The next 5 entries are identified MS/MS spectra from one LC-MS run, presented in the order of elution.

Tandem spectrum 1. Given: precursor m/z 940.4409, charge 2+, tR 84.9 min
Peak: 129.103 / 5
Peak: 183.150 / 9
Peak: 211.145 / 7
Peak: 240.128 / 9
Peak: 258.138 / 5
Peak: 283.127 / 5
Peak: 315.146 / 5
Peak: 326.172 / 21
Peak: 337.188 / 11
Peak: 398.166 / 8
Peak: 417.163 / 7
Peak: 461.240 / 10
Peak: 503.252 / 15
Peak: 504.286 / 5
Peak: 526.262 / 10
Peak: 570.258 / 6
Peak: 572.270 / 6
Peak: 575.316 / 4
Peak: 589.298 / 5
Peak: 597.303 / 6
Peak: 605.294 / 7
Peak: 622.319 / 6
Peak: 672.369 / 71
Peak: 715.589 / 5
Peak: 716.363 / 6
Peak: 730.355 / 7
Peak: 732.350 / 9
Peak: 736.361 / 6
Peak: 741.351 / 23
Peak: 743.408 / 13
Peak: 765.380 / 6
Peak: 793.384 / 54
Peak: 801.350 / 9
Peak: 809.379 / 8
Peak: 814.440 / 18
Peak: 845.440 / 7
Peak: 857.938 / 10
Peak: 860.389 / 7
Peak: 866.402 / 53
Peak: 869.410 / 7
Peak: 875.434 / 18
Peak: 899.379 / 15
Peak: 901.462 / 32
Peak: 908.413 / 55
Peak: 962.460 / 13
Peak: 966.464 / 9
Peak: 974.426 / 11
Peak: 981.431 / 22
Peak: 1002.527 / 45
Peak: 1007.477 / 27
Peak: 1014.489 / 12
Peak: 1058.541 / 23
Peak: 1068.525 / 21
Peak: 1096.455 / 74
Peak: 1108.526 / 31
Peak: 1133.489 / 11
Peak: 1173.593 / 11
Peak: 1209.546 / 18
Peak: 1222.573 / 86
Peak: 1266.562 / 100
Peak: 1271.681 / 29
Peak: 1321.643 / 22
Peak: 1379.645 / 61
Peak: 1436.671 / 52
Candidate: AC[Carbamidomethyl]PIDVNTVDGFQGQEK selected as M+2
Chance of being right: 0.99
Order not shown by the fragments: A1-I4, G14-K17
Fragment matches:
Peak: 129.103 / 5 = y1-H2O
Peak: 183.150 / 9 = n/a
Peak: 211.145 / 7 = n/a
Peak: 240.128 / 9 = n/a
Peak: 258.138 / 5 = n/a
Peak: 283.127 / 5 = n/a
Peak: 315.146 / 5 = n/a
Peak: 326.172 / 21 = int PID
Peak: 337.188 / 11 = n/a
Peak: 398.166 / 8 = n/a
Peak: 417.163 / 7 = n/a
Peak: 461.240 / 10 = y4
Peak: 503.252 / 15 = n/a
Peak: 504.286 / 5 = n/a
Peak: 526.262 / 10 = n/a
Peak: 570.258 / 6 = n/a
Peak: 572.270 / 6 = y5-NH3
Peak: 575.316 / 4 = n/a
Peak: 589.298 / 5 = y5
Peak: 597.303 / 6 = n/a
Peak: 605.294 / 7 = n/a
Peak: 622.319 / 6 = n/a
Peak: 672.369 / 71 = n/a
Peak: 715.589 / 5 = n/a
Peak: 716.363 / 6 = n/a
Peak: 730.355 / 7 = n/a
Peak: 732.350 / 9 = n/a
Peak: 736.361 / 6 = y6
Peak: 741.351 / 23 = n/a
Peak: 743.408 / 13 = n/a
Peak: 765.380 / 6 = n/a
Peak: 793.384 / 54 = y7
Peak: 801.350 / 9 = n/a
Peak: 809.379 / 8 = n/a
Peak: 814.440 / 18 = n/a
Peak: 845.440 / 7 = n/a
Peak: 857.938 / 10 = n/a
Peak: 860.389 / 7 = n/a
Peak: 866.402 / 53 = n/a
Peak: 869.410 / 7 = n/a
Peak: 875.434 / 18 = n/a
Peak: 899.379 / 15 = n/a
Peak: 901.462 / 32 = n/a
Peak: 908.413 / 55 = y8
Peak: 962.460 / 13 = n/a
Peak: 966.464 / 9 = n/a
Peak: 974.426 / 11 = n/a
Peak: 981.431 / 22 = n/a
Peak: 1002.527 / 45 = n/a
Peak: 1007.477 / 27 = y9
Peak: 1014.489 / 12 = n/a
Peak: 1058.541 / 23 = n/a
Peak: 1068.525 / 21 = n/a
Peak: 1096.455 / 74 = n/a
Peak: 1108.526 / 31 = y10
Peak: 1133.489 / 11 = n/a
Peak: 1173.593 / 11 = n/a
Peak: 1209.546 / 18 = n/a
Peak: 1222.573 / 86 = y11
Peak: 1266.562 / 100 = n/a
Peak: 1271.681 / 29 = n/a
Peak: 1321.643 / 22 = y12
Peak: 1379.645 / 61 = n/a
Peak: 1436.671 / 52 = y13

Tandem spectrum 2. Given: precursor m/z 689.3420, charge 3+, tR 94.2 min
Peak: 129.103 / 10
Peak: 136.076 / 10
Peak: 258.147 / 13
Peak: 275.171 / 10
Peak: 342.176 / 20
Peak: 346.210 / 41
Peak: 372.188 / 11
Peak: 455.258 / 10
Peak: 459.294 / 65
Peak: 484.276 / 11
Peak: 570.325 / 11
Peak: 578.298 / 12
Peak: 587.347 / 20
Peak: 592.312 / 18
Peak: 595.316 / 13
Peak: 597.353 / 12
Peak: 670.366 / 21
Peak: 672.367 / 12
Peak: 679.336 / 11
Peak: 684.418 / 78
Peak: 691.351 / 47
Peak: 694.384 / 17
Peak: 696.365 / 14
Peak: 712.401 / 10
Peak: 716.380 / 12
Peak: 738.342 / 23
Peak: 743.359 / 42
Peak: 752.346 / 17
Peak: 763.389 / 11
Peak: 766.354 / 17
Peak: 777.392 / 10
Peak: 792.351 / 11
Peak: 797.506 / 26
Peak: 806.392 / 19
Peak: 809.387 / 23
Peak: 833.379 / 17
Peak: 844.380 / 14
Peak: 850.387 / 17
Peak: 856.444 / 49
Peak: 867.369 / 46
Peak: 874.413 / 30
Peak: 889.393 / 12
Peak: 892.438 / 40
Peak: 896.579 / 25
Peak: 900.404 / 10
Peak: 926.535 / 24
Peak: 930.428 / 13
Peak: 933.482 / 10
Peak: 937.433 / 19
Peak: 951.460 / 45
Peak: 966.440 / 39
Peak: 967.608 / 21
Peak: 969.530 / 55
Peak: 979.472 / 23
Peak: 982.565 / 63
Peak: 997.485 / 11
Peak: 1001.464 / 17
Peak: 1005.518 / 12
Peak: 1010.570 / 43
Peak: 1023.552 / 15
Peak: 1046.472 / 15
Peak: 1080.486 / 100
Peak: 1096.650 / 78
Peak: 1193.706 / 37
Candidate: VNQIGTVSESIEAC[Trioxidation]QLAQK
Chance of being right: 0.90
Order not shown by the fragments: V1-Q3, G5-V7, S8-E12, Q18-K19
Fragment matches:
Peak: 129.103 / 10 = y1-H2O
Peak: 136.076 / 10 = n/a
Peak: 258.147 / 13 = y2-NH3
Peak: 275.171 / 10 = y2
Peak: 342.176 / 20 = b3
Peak: 346.210 / 41 = y3
Peak: 372.188 / 11 = n/a
Peak: 455.258 / 10 = b4
Peak: 459.294 / 65 = y4
Peak: 484.276 / 11 = n/a
Peak: 570.325 / 11 = y5-NH3
Peak: 578.298 / 12 = n/a
Peak: 587.347 / 20 = y5
Peak: 592.312 / 18 = n/a
Peak: 595.316 / 13 = b6-H2O
Peak: 597.353 / 12 = n/a
Peak: 670.366 / 21 = n/a
Peak: 672.367 / 12 = n/a
Peak: 679.336 / 11 = n/a
Peak: 684.418 / 78 = n/a
Peak: 691.351 / 47 = n/a
Peak: 694.384 / 17 = b7-H2O
Peak: 696.365 / 14 = n/a
Peak: 712.401 / 10 = b7
Peak: 716.380 / 12 = n/a
Peak: 738.342 / 23 = y6
Peak: 743.359 / 42 = n/a
Peak: 752.346 / 17 = n/a
Peak: 763.389 / 11 = n/a
Peak: 766.354 / 17 = n/a
Peak: 777.392 / 10 = n/a
Peak: 792.351 / 11 = y7-NH3
Peak: 797.506 / 26 = n/a
Peak: 806.392 / 19 = y15++
Peak: 809.387 / 23 = y7
Peak: 833.379 / 17 = n/a
Peak: 844.380 / 14 = n/a
Peak: 850.387 / 17 = n/a
Peak: 856.444 / 49 = n/a
Peak: 867.369 / 46 = n/a
Peak: 874.413 / 30 = n/a
Peak: 889.393 / 12 = n/a
Peak: 892.438 / 40 = n/a
Peak: 896.579 / 25 = n/a
Peak: 900.404 / 10 = n/a
Peak: 926.535 / 24 = n/a
Peak: 930.428 / 13 = n/a
Peak: 933.482 / 10 = n/a
Peak: 937.433 / 19 = n/a
Peak: 951.460 / 45 = n/a
Peak: 966.440 / 39 = n/a
Peak: 967.608 / 21 = n/a
Peak: 969.530 / 55 = n/a
Peak: 979.472 / 23 = n/a
Peak: 982.565 / 63 = n/a
Peak: 997.485 / 11 = b10-H2O
Peak: 1001.464 / 17 = n/a
Peak: 1005.518 / 12 = n/a
Peak: 1010.570 / 43 = n/a
Peak: 1023.552 / 15 = n/a
Peak: 1046.472 / 15 = n/a
Peak: 1080.486 / 100 = n/a
Peak: 1096.650 / 78 = n/a
Peak: 1193.706 / 37 = n/a

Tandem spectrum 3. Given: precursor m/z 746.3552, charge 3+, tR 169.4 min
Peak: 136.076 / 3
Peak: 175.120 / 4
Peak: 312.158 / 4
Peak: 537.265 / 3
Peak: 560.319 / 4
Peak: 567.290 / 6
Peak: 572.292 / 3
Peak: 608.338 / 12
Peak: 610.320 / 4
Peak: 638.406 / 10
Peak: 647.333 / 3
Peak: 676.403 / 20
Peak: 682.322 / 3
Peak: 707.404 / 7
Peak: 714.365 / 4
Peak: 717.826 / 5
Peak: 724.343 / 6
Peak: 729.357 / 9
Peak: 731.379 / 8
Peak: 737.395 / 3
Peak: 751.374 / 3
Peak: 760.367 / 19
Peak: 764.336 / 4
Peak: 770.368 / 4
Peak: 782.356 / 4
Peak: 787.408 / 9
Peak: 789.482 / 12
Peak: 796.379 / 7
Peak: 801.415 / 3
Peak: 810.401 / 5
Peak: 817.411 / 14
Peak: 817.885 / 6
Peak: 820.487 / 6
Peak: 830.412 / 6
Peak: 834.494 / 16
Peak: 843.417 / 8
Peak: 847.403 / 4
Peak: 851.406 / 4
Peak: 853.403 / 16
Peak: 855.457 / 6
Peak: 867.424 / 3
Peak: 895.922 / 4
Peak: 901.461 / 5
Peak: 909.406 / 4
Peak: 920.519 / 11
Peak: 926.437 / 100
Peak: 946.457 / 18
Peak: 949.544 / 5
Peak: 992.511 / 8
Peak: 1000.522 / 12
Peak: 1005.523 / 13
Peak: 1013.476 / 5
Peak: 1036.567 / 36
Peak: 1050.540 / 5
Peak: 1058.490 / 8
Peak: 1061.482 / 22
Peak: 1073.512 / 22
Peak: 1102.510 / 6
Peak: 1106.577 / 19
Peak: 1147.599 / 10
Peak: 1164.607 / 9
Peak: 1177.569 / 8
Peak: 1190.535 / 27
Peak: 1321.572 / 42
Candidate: GGDSTLASLLMEDEAGEAGEKR selected as M+1
Chance of being right: 0.90
Order not shown by the fragments: G1-L6, S8-L9, A15-E17, A18-K21
Fragment matches:
Peak: 136.076 / 3 = n/a
Peak: 175.120 / 4 = y1
Peak: 312.158 / 4 = n/a
Peak: 537.265 / 3 = n/a
Peak: 560.319 / 4 = y5
Peak: 567.290 / 6 = n/a
Peak: 572.292 / 3 = n/a
Peak: 608.338 / 12 = n/a
Peak: 610.320 / 4 = n/a
Peak: 638.406 / 10 = n/a
Peak: 647.333 / 3 = n/a
Peak: 676.403 / 20 = n/a
Peak: 682.322 / 3 = n/a
Peak: 707.404 / 7 = n/a
Peak: 714.365 / 4 = n/a
Peak: 717.826 / 5 = y13++
Peak: 724.343 / 6 = n/a
Peak: 729.357 / 9 = y7-NH3
Peak: 731.379 / 8 = n/a
Peak: 737.395 / 3 = n/a
Peak: 751.374 / 3 = n/a
Peak: 760.367 / 19 = n/a
Peak: 764.336 / 4 = n/a
Peak: 770.368 / 4 = n/a
Peak: 782.356 / 4 = n/a
Peak: 787.408 / 9 = n/a
Peak: 789.482 / 12 = n/a
Peak: 796.379 / 7 = n/a
Peak: 801.415 / 3 = n/a
Peak: 810.401 / 5 = n/a
Peak: 817.411 / 14 = y8
Peak: 817.885 / 6 = y15++
Peak: 820.487 / 6 = n/a
Peak: 830.412 / 6 = n/a
Peak: 834.494 / 16 = n/a
Peak: 843.417 / 8 = n/a
Peak: 847.403 / 4 = n/a
Peak: 851.406 / 4 = n/a
Peak: 853.403 / 16 = y16++
Peak: 855.457 / 6 = n/a
Peak: 867.424 / 3 = n/a
Peak: 895.922 / 4 = n/a
Peak: 901.461 / 5 = n/a
Peak: 909.406 / 4 = n/a
Peak: 920.519 / 11 = n/a
Peak: 926.437 / 100 = n/a
Peak: 946.457 / 18 = y9
Peak: 949.544 / 5 = n/a
Peak: 992.511 / 8 = n/a
Peak: 1000.522 / 12 = n/a
Peak: 1005.523 / 13 = n/a
Peak: 1013.476 / 5 = n/a
Peak: 1036.567 / 36 = n/a
Peak: 1050.540 / 5 = n/a
Peak: 1058.490 / 8 = n/a
Peak: 1061.482 / 22 = y10
Peak: 1073.512 / 22 = n/a
Peak: 1102.510 / 6 = n/a
Peak: 1106.577 / 19 = n/a
Peak: 1147.599 / 10 = n/a
Peak: 1164.607 / 9 = n/a
Peak: 1177.569 / 8 = n/a
Peak: 1190.535 / 27 = y11
Peak: 1321.572 / 42 = y12

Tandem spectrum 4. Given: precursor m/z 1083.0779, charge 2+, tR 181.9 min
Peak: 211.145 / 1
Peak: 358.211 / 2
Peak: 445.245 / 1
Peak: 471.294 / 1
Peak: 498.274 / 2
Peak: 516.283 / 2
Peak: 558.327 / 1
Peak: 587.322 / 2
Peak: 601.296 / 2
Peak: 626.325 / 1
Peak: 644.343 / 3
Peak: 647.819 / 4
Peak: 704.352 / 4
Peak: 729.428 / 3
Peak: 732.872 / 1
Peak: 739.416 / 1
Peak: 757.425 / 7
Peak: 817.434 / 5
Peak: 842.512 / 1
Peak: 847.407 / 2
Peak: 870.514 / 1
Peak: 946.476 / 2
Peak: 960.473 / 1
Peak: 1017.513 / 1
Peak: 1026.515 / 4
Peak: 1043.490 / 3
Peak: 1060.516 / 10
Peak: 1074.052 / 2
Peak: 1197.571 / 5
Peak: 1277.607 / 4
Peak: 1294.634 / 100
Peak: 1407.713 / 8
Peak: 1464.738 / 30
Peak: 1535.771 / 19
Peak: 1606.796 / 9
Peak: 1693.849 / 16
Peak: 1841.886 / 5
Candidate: IPLFSAAGLPHNEIGAQIC[Carbamidomethyl]R selected as M+1
Chance of being right: 0.98
Order not shown by the fragments: I1-P2, L3-F4, G15-R20
Fragment matches:
Peak: 211.145 / 1 = b2
Peak: 358.211 / 2 = int PLF
Peak: 445.245 / 1 = int PLFS
Peak: 471.294 / 1 = b4
Peak: 498.274 / 2 = n/a
Peak: 516.283 / 2 = int PLFSA
Peak: 558.327 / 1 = b5
Peak: 587.322 / 2 = int PLFSAA
Peak: 601.296 / 2 = n/a
Peak: 626.325 / 1 = n/a
Peak: 644.343 / 3 = n/a
Peak: 647.819 / 4 = y11++
Peak: 704.352 / 4 = y6
Peak: 729.428 / 3 = a8
Peak: 732.872 / 1 = y13++
Peak: 739.416 / 1 = b8-H2O
Peak: 757.425 / 7 = b8
Peak: 817.434 / 5 = y7
Peak: 842.512 / 1 = a9
Peak: 847.407 / 2 = n/a
Peak: 870.514 / 1 = b9
Peak: 946.476 / 2 = y8
Peak: 960.473 / 1 = n/a
Peak: 1017.513 / 1 = y19-NH3++
Peak: 1026.515 / 4 = n/a
Peak: 1043.490 / 3 = y9-NH3
Peak: 1060.516 / 10 = y9
Peak: 1074.052 / 2 = precursor-NH3++
Peak: 1197.571 / 5 = y10
Peak: 1277.607 / 4 = y11-NH3
Peak: 1294.634 / 100 = y11
Peak: 1407.713 / 8 = y12
Peak: 1464.738 / 30 = y13
Peak: 1535.771 / 19 = y14
Peak: 1606.796 / 9 = y15
Peak: 1693.849 / 16 = y16
Peak: 1841.886 / 5 = n/a

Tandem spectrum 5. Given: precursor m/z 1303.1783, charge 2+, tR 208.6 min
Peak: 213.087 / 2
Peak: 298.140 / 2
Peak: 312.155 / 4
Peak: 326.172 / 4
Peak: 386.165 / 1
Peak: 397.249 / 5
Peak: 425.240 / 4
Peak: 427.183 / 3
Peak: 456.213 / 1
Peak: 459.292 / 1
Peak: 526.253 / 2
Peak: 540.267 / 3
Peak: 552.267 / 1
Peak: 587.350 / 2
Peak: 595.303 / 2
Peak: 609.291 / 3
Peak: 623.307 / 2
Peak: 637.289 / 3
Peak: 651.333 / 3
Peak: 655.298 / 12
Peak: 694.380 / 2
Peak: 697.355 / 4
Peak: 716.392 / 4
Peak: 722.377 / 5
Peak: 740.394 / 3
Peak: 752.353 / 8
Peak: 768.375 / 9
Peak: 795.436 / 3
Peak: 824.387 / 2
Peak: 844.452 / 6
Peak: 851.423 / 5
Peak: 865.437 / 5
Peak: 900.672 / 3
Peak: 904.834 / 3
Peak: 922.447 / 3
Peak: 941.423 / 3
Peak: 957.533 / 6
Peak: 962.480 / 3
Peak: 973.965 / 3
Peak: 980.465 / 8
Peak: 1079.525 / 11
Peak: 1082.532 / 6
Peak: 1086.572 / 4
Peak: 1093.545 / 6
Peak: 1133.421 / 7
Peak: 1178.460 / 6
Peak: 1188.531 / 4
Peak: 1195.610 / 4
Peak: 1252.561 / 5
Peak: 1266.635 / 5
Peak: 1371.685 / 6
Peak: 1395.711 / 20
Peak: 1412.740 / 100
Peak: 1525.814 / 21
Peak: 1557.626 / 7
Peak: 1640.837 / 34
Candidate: VPDLPEAELDLPTQELQEQQLAK selected as M+1
Chance of being right: 0.99
Order not shown by the fragments: V1-D3, P5-E6, P12-Q14, Q20-K23
Fragment matches:
Peak: 213.087 / 2 = int PD
Peak: 298.140 / 2 = int PEA
Peak: 312.155 / 4 = b3
Peak: 326.172 / 4 = int PDL
Peak: 386.165 / 1 = int QEQ
Peak: 397.249 / 5 = n/a
Peak: 425.240 / 4 = b4
Peak: 427.183 / 3 = int PEAE
Peak: 456.213 / 1 = n/a
Peak: 459.292 / 1 = y4
Peak: 526.253 / 2 = n/a
Peak: 540.267 / 3 = int PEAEL
Peak: 552.267 / 1 = int PDLPE
Peak: 587.350 / 2 = y5
Peak: 595.303 / 2 = n/a
Peak: 609.291 / 3 = n/a
Peak: 623.307 / 2 = int PDLPEA
Peak: 637.289 / 3 = n/a
Peak: 651.333 / 3 = b6
Peak: 655.298 / 12 = n/a
Peak: 694.380 / 2 = a7
Peak: 697.355 / 4 = int PTQELQ
Peak: 716.392 / 4 = y6
Peak: 722.377 / 5 = b7
Peak: 740.394 / 3 = n/a
Peak: 752.353 / 8 = n/a
Peak: 768.375 / 9 = n/a
Peak: 795.436 / 3 = n/a
Peak: 824.387 / 2 = n/a
Peak: 844.452 / 6 = y7
Peak: 851.423 / 5 = b8
Peak: 865.437 / 5 = n/a
Peak: 900.672 / 3 = n/a
Peak: 904.834 / 3 = n/a
Peak: 922.447 / 3 = n/a
Peak: 941.423 / 3 = n/a
Peak: 957.533 / 6 = y8
Peak: 962.480 / 3 = n/a
Peak: 973.965 / 3 = n/a
Peak: 980.465 / 8 = n/a
Peak: 1079.525 / 11 = b10
Peak: 1082.532 / 6 = n/a
Peak: 1086.572 / 4 = y9
Peak: 1093.545 / 6 = n/a
Peak: 1133.421 / 7 = n/a
Peak: 1178.460 / 6 = n/a
Peak: 1188.531 / 4 = n/a
Peak: 1195.610 / 4 = y21-H2O++
Peak: 1252.561 / 5 = n/a
Peak: 1266.635 / 5 = n/a
Peak: 1371.685 / 6 = n/a
Peak: 1395.711 / 20 = y12-NH3
Peak: 1412.740 / 100 = y12
Peak: 1525.814 / 21 = y13
Peak: 1557.626 / 7 = n/a
Peak: 1640.837 / 34 = y14

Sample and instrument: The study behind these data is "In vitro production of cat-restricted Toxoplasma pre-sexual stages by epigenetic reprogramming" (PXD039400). Species listed for the study: Homo sapiens and Toxoplasma gondii RH. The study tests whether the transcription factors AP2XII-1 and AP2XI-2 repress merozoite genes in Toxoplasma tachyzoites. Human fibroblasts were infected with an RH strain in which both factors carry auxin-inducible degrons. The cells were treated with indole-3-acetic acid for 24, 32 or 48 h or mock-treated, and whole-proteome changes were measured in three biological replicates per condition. Sample details: strain: RH AP2XII-1 mAID / AP2XI-2 mAID; material: infected human foreskin fibroblast cells; genotype: AP2XII-1 and AP2XI-2 conditional double knockdown (auxin-inducible degron); treatment: indole-3-acetic acid (AP2 depletion); time: 48 h; medium: DMEM with 10% fetal bovine serum. Protein cleavage by trypsin. Tandem mass spectra were obtained on Q Exactive HF.